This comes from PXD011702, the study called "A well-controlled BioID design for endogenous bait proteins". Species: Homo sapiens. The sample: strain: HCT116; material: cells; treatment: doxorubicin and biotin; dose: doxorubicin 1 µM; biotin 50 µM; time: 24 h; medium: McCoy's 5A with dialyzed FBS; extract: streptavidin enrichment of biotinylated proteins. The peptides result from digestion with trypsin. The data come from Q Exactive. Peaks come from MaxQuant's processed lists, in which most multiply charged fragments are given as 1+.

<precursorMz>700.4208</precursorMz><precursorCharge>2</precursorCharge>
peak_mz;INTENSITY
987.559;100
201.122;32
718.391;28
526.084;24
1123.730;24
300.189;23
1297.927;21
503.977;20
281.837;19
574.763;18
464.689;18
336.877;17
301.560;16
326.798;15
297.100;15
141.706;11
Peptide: SLVIGIVMAEVLR
Estimated confidence: 0.90
Mods: none | Elemental formula: C63H114N16O17S | Matched intensity: 45% | Backbone bonds with an ion: 4 of 12 | Source protein: Bifunctional ligase/repressor BirA (birA, P06709) | Residues: 150-162 | Termini: one end was not made by the enzyme | Order not fixed by the main ion series: S1-L2, G5-V7, M8-R13
Peak labels:
y6	718.39
y9	987.56
b2	201.12
b3	300.19